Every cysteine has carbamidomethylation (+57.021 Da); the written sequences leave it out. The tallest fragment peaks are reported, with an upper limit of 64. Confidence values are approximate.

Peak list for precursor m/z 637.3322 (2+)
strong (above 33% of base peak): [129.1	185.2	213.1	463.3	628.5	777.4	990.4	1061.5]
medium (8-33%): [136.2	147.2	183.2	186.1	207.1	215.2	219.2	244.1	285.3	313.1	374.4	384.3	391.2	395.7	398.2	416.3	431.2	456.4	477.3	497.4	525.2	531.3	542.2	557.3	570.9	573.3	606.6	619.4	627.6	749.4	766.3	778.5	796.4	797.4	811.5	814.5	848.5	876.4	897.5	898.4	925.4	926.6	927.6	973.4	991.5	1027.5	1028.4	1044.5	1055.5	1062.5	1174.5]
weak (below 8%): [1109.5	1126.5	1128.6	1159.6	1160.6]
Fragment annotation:
- a2, 185.2
- y10, 1061.5
- prec-H2O++, 628.5
- y7, 777.4
- b2, 213.1
- y9, 990.4
- y1-H2O, 129.1
- y8, 876.4
- y10 isotope, 1062.5
- y2-NH3, 244.1
- y1, 147.2
- b4, 398.2
- y4, 431.2
- y10++, 531.3
- b5, 497.4
- y11, 1174.5
- y9 isotope, 991.5
- y7 isotope, 778.5
- y10-NH3, 1044.5
- y9-NH3, 973.4
- y3, 374.4
- b11-H2O, 1109.5
Ranking:
1. VIANVCEGGLNK (firm)
Modified residues: only the fixed ones
Theoretical neutral mass: 1272.6496 Da
Precursor mass error: +0.2 ppm
Matched intensity: 50%
Bonds covered: 8 of 11
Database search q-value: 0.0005
Protein: VPS10 domain-containing receptor SorCS2 isoform X1 (sorcs2, A0AC58G5D7)
Taxon: Danio rerio
Neutral mass: 1272.650 Da

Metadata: Species of origin: Danio rerio. Sample conditions: material: extracellular vesicles. Proteins were digested with trypsin. Setup: LTQ Orbitrap, HCD. Fragment m/z values are accurate only to about 0.5.